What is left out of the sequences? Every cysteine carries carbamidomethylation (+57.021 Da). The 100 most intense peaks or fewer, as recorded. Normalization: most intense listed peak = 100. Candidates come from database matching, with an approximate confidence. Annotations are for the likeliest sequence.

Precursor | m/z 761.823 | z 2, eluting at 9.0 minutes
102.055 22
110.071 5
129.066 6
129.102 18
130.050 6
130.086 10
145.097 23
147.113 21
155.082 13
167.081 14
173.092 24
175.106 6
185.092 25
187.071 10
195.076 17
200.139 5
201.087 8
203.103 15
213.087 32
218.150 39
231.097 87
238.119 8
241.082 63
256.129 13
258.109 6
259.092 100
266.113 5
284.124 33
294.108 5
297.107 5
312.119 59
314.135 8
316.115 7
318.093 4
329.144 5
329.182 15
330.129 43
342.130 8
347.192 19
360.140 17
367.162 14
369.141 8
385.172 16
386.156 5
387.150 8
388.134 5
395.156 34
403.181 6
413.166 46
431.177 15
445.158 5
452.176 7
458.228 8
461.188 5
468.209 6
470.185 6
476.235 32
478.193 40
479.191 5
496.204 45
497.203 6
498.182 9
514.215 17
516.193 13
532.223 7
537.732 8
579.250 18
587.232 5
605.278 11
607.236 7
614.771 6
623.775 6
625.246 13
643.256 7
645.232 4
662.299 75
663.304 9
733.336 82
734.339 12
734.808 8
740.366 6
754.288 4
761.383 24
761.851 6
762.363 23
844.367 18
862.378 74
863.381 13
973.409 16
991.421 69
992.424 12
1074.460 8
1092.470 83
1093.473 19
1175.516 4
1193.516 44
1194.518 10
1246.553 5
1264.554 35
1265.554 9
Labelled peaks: 102.055 a1, 129.066 int. AG, 129.102 y1-H2O, 130.086 y1-NH3, 145.097 int. AT-CO, 147.113 y1, 155.082 int. AT-H2O, 173.092 int. AT, 175.106 int. TT-CO, 185.092 int. TT-H2O, 187.071 int. GE, 200.139 y2-H2O, 201.087 int. EA, 203.103 int. TT, 218.150 y2, 231.097 a2, 241.082 b2-H2O, 258.109 int. EAG, 259.092 b2, 312.119 b3-H2O, 316.115 int. GEE, 329.182 y3-H2O, 330.129 b3, 342.130 int. TEE-H2O, 347.192 y3, 360.140 int. TEE, 387.150 int. EEAG, 388.134 int. EEE, 403.181 a4, 413.166 b4-H2O, 431.177 b4, 445.158 int. GEEE, 458.228 y4-H2O, 461.188 int. TTEE, 476.235 y4, 514.215 b5-H2O, 532.223 b5, 537.732 y10-H2O^2, 605.278 y5, 623.775 y12-H2O^2, 643.256 b6-H2O, 662.299 y6, 663.304 y6+i, 733.336 y7, 734.339 y7+i, 844.367 y8-H2O, 862.378 y8, 863.381 y8+i, 973.409 y9-H2O, 991.421 y9, 992.424 y9+i, 1074.460 y10-H2O, 1092.470 y10, 1093.473 y10+i, 1175.516 y11-H2O, 1193.516 y11, 1194.518 y11+i, 1246.553 y12-H2O, 1264.554 y12, 1265.554 y12+i
ID: EEATTEEAGEEEAK [0.99]
Modified residues: none
Chemical formula: C60H95N15O31
Monoisotopic mass: 1521.6318 Da
Explained intensity: 74%
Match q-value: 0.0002
Protein match: Small ribosomal subunit protein uS2A (RPS0A, P32905)
Protein positions: 216-229
Species: Saccharomyces cerevisiae
Cleavage: one end was not made by the enzyme
Order not fixed by the main ion series: none

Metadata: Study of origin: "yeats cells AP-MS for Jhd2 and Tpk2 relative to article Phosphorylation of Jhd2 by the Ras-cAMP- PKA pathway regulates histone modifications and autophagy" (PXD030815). Sample from Saccharomyces cerevisiae. Sample conditions: material: affinity-purified protein complexes from cell lysate; medium: YPD rich medium; time: grown to OD600 1.0; extract: anti-FLAG or IgG bead affinity purification, on-bead trypsin digest. Digestion protease: trypsin. Instrument and fragmentation method: Q Exactive HF, HCD.